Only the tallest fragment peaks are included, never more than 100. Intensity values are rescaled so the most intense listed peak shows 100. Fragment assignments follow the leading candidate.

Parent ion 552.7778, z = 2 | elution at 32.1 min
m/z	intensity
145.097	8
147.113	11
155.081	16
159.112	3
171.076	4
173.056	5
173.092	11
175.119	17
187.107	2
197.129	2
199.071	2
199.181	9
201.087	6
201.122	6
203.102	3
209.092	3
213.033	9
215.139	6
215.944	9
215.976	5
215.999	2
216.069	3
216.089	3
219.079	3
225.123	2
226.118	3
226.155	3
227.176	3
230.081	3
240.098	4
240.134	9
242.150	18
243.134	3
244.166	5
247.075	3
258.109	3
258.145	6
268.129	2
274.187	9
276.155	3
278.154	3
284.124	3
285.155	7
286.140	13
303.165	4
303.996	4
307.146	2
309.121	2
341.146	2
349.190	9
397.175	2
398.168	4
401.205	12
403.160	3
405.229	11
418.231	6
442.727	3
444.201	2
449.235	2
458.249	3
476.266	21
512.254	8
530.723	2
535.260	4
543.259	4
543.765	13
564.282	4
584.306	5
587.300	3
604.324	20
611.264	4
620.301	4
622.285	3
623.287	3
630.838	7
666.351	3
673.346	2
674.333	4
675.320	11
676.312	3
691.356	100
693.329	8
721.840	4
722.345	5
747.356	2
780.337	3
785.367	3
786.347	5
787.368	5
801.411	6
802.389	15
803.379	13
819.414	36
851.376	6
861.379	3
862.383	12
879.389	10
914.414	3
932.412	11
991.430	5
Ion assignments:
* 175.119 = y1
* 274.187 = y2
* 405.229 = y3
* 476.266 = y4
* 604.324 = y5
* 691.356 = y6
* 819.414 = y7
* 173.056 = b2
* 286.140 = b3
* 587.300 = y5-NH3
* 673.346 = y6-H2O
* 674.333 = y6-NH3
* 801.411 = y7-H2O
* 802.389 = y7-NH3
* 401.205 = y7-H2O++
* 268.129 = b3-H2O
* 397.175 = b4-NH3
* 258.145 = a3
* 242.150 = int(LQ)
Candidates, best first:
* GDLQSQAMVR [0.99]
Bond coverage: 8 of 9; Observed mass: 1103.541 Da

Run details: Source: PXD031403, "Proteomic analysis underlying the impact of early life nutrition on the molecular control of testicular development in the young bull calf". Sample organism: Bos taurus. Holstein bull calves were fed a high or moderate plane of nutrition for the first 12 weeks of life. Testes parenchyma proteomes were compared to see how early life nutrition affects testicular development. Sample details: material: testes parenchyma. Proteolytic enzyme: trypsin. Precursors were fragmented using HCD; instrument: Q Exactive.